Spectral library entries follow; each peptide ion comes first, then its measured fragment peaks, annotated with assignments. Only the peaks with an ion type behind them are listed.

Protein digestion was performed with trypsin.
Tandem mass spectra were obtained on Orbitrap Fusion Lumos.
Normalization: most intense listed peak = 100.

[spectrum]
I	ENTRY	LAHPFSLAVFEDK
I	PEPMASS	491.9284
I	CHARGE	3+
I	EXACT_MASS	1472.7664
 Peak m/z Rel. Int.       Ion
  110.071        25    imm(H)
  120.081        28    imm(F)
  129.102        49    y1-H2O
  130.086        26    y1-NH3
  143.118        15 internal AV-CO
  147.113        84        y1
  157.133         3        a2
  171.113         6 internal AV
  173.129         3 internal SL-CO
  185.128         3        b2
  201.124         3 internal SL
  209.105         5 internal AH
  219.149        12 internal VF-CO
  235.120         6 internal HP
  244.128         7    y2-H2O
  247.143         9 internal VF
  249.123         9 internal FE-CO
  262.139        64        y2
  277.118        13 internal FE
  314.150         7 internal PFS-H2O
  322.187        63        b3
  332.159         9 internal PFS
  373.171        34    y3-H2O
  391.182        20        y3
  392.143        17 internal FED
  516.281         5 internal PFSLA
  538.249       100        y4
  538.314         6        a5
  566.307        10        b5
  625.346         8        a6
  635.329        43    b6-H2O
  637.319        49        y5
  653.340        43        b6
  708.355        43        y6
  738.428        16        a7
  748.413        22    b7-H2O
  766.423        22        b7
  809.463         7        a8
  819.449         5    b8-H2O
  837.460        29        b8
Confidence: 99%